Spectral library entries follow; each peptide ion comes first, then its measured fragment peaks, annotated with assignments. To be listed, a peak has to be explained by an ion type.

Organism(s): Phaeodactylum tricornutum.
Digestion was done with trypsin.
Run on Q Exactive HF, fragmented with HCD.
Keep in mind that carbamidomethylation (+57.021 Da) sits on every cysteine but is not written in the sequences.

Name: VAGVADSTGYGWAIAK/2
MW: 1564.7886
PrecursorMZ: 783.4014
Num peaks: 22
129.1023 59 y_1-H2O
130.0864 4 y_1-NH3
136.0755 8 imm. Y
143.1175 28 a_2
147.1124 15 y_1
157.0969 9 int. GV
159.0919 5 imm. W
171.1129 52 b_2
200.1388 15 a_3
218.1490 23 y_2
228.1342 100 b_3
299.1703 20 int. AGVA
299.2069 33 a_4
315.1443 7 int. GWA
327.2021 7 b_4
331.2336 9 y_3
402.2695 19 y_4
645.3720 15 y_6
865.4517 18 y_8
1053.5333 17 y_10
1168.5562 7 y_11
1239.5847 23 y_12
Est. probability: 99%

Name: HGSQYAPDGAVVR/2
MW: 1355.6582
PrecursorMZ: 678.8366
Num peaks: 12
101.0710 10 imm. Q
110.0716 100 imm. H
175.1183 28 y_1
195.0880 74 b_2
244.0923 8 int. DGA
282.1190 11 b_3
501.3134 43 y_5
713.3881 20 y_7
784.4360 15 y_8
1162.5692 14 y_11
1219.5974 31 y_12
1220.5991 33 y_12 13C
Est. probability: 99%